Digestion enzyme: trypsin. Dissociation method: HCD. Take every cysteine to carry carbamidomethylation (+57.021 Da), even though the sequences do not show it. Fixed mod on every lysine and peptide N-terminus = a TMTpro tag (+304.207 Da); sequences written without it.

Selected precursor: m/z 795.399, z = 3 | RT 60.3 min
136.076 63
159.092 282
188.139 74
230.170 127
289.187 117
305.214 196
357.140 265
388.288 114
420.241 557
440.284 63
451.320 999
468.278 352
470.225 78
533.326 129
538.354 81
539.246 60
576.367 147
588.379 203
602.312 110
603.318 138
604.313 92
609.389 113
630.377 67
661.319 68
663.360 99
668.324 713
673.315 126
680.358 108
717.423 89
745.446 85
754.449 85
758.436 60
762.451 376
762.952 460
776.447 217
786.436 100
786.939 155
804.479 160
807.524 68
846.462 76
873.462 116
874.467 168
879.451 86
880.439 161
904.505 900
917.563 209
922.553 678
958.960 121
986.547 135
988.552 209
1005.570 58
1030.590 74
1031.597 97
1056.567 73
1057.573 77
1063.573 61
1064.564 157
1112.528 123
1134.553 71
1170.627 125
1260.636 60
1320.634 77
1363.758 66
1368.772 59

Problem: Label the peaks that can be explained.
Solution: 136.08 -> immonium Y | 159.09 -> immonium W | 305.21 -> whole tag | 440.28 -> a1+ | 451.32 -> y1+ | 468.28 -> b1+ | 588.38 -> y2+ | 680.36 -> b3+ | 717.42 -> y3+ | 846.46 -> y4+ | 880.44 -> b5+ | 958.96 -> y13++ | 1064.56 -> b7+ | 1134.55 -> y6+ | 1320.63 -> y7+

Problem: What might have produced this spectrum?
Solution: YPN[+0.9840]AELAWCQEEHK (confidence 95%)

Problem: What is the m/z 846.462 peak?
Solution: Peak at m/z 846.462, assigned y4+: the last 4 residues (EEHK), charge 1+.

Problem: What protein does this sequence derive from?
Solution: 2-oxoglutarate dehydrogenase complex component E1 (Ogdh, Q60597), residues 948 to 961.